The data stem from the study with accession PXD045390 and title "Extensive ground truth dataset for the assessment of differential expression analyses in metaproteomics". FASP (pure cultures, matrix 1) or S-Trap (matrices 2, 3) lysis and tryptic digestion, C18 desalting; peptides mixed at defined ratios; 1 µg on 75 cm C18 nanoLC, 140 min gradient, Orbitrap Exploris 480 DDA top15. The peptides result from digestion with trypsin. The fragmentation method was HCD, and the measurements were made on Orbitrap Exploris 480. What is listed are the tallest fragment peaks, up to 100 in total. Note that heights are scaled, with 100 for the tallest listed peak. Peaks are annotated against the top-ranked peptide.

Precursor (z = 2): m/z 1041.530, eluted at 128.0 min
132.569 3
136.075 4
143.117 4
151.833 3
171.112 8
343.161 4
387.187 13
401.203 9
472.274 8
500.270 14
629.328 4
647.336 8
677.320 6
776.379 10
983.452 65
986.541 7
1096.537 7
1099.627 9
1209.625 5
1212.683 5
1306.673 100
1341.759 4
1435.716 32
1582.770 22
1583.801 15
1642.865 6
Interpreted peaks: y9+ = 983.452 | y10+ +L = 1096.537 | y11+ +L = 1209.625 | y12+ +P = 1306.673 | y13+ +E = 1435.716 | y14+ +F = 1582.770 | b2+ +AV = 171.112 | b4+ +TD = 387.187 | b5+ +L = 500.270 | b6+ +F = 647.336 | b7+ +E = 776.379 | b6-H2O+ = 629.328 | a2+ = 143.117 | a5+ = 472.274 | imm. Y = 136.075
Potential peptides:
1. AVTDLFEPLLPYFSEGGAR (confidence 0.90)
Modified residues: none | Monoisotopic mass: 2081.0470 Da | Residues the ladder does not order: A1-V2, T3-D4, P11-R19